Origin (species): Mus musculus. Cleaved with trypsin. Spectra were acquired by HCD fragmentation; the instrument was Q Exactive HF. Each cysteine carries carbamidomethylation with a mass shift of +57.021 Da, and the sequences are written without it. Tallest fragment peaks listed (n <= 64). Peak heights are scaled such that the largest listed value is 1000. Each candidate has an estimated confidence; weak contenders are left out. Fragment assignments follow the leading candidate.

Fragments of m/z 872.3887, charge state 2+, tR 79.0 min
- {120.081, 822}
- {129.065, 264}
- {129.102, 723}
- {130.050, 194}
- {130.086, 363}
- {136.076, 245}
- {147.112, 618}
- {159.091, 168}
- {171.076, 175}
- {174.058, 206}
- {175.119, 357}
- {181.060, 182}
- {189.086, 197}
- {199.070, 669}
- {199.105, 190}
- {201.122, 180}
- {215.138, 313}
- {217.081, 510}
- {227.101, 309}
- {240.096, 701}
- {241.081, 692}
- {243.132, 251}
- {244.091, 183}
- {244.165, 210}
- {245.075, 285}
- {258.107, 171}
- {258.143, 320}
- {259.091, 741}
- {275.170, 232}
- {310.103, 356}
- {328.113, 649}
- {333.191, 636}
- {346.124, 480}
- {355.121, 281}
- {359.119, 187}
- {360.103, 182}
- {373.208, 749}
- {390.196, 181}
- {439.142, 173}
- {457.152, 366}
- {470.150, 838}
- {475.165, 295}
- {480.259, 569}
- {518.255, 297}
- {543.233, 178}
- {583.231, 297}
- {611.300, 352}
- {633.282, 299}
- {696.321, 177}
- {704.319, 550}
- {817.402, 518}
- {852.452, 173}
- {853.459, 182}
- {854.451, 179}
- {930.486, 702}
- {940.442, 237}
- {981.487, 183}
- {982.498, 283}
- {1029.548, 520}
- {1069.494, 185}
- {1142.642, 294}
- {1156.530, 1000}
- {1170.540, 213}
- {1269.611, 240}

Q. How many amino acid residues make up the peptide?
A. 14 residues long.

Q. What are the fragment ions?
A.
y1 +K	147.112
y2 +W	333.191
y3 +F	480.259
y4 +M	611.300
y8	1069.494
y9 +S	1156.530
y10 +I	1269.611
b2 +ES	217.081
b3 +E	346.124
b4 +E	475.165
y1-H2O	129.102
y1-NH3	130.086
b2-H2O	199.070
b3-H2O	328.113
b4-H2O	457.152
a2	189.086
Imm-F	120.081
Imm-W	159.091

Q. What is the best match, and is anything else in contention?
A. ESEEISEDTLMFWK, probability 99%